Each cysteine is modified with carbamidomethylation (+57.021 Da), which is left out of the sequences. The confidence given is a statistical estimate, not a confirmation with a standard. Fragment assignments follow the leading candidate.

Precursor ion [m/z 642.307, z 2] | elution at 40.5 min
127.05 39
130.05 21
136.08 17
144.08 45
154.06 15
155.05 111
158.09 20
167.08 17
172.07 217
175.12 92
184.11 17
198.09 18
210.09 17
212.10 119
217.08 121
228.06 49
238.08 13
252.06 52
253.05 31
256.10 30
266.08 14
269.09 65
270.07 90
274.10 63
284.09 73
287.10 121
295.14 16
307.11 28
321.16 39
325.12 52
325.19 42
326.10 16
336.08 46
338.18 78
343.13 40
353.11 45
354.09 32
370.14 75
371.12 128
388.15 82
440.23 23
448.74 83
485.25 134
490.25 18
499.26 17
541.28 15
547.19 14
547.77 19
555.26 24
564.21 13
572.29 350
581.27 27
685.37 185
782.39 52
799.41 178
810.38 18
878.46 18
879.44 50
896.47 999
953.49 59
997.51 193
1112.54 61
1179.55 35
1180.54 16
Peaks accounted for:
175.12: y1
338.18: y2
485.25: y3
572.29: y4
685.37: y5
799.41: y6
896.47: y7
448.74: y7^2+
997.51: y8
499.26: y8^2+
1112.54: y9
172.07: b2
287.10: b3
388.15: b4
158.09: y1-17
321.16: y2-17
555.26: y4-17
782.39: y6-17
878.46: y7-18
879.44: y7-17
440.23: y7-17^2+
490.25: y8-18^2+
547.77: y9-18^2+
154.06: b2-18
155.05: b2-17
269.09: b3-18
270.07: b3-17
370.14: b4-18
371.12: b4-17
144.08: a2
184.11: int. PN-28
212.10: int. PN
217.08: int. DT
256.10: int. GDT-18
274.10: int. GDT
325.19: int. PNL
136.08: imm Y
Possible sequences:
- NGDTPNLSFYR | very strong, 99%
PTMs: none
Elemental formula: C56H82N16O19
Theoretical neutral mass: 1282.5942 Da
Explained intensity: 83%
Bond coverage: 9 of 10
Source protein: Opioid growth factor receptor (OGFR, Q9NZT2)
Residues whose order the peaks leave open: N1-G2

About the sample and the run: The sample was sourced from Homo sapiens. For these spectra the fragmentation method was HCD.